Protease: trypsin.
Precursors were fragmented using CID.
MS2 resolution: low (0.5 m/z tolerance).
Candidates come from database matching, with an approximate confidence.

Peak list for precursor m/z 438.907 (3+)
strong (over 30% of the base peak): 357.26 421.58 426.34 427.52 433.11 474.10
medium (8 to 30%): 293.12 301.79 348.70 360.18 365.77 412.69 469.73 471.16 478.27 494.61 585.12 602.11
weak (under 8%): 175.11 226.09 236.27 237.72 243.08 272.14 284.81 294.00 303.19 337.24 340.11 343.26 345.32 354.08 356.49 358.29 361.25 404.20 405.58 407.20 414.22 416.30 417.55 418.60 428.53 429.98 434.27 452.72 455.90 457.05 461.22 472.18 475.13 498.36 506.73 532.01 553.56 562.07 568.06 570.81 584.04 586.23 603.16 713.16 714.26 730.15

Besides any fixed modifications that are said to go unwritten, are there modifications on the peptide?
Modified: yes (a TMT 6/10/11-plex tag on the N-terminus).

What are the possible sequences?
(tmt)-LQNQQNGQR
Estimated confidence: 0.99
Other contenders: none found

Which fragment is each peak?
175.11: y1+
293.12: b3++ or y5-NH3++
301.79: y5++
343.26: b1+
357.26: b4++
360.18: y3+
361.25: y3+ M+1
365.77: y6++
421.58: b5++
433.11: prec-H2O+++
471.16: b2+
472.18: b2+ M+1
474.10: y4+
475.13: y4+ M+1
478.27: b6++
506.73: b7++
570.81: b8++
585.12: b3+
586.23: b3+ M+1
602.11: y5+
603.16: y5+ M+1

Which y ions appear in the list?
y1, y3, y4, y5 and y6.